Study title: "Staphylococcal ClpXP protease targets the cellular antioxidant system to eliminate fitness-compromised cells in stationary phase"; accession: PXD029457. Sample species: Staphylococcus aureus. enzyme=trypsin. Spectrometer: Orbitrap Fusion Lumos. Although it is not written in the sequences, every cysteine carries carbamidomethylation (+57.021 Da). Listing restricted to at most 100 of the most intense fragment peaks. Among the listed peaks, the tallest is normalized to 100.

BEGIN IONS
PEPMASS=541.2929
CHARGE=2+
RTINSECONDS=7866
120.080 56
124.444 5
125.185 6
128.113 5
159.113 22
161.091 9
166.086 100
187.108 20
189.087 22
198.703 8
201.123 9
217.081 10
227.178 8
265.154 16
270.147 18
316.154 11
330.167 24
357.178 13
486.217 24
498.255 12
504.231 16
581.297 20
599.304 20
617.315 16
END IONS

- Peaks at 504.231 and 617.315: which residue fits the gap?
  It works out to 113.084, which fits leucine or isoleucine (L/I) (residue mass 113.084).

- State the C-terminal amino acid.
  That is phenylalanine (F).

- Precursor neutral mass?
  1080.571 Da = 2 × (m/z − 1.00728).

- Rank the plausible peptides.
  STVSELLSVF (99%)

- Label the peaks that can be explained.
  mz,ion
166.086,y1+
265.154,y2+
189.087,b2+
504.231,b5+
617.315,b6+
270.147,b3-H2O+
357.178,b4-H2O+
486.217,b5-H2O+
599.304,b6-H2O+
161.091,a2+
159.113,internal VS-CO
187.108,internal VS
201.123,internal TV
217.081,internal SE
330.167,internal SEL
120.080,immonium F